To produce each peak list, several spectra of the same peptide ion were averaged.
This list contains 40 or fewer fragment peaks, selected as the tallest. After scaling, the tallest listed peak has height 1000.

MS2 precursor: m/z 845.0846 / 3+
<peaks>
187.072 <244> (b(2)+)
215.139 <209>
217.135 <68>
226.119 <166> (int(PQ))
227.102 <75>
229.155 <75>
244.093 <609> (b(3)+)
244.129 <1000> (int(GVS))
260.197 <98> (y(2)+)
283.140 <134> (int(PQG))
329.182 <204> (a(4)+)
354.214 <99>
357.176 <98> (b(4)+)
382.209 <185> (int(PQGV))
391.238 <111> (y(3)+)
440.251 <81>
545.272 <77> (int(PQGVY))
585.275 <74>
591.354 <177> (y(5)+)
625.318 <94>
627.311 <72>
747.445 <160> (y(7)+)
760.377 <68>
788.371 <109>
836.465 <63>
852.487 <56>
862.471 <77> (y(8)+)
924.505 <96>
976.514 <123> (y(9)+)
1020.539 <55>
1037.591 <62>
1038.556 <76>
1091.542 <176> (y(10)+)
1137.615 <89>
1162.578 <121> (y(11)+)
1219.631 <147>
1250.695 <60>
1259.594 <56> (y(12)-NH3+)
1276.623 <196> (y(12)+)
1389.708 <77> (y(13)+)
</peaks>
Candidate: DAGIPQGVYGWLNADNDGVSLMIK
Reliability: secure, 99%
Other candidates: -
Modifications: none | Molecular formula: C112H173N29O36S | Calculated monoisotopic mass: 2532.2319 Da

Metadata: The sample analysed here came from Escherichia coli. Fragmentation: HCD.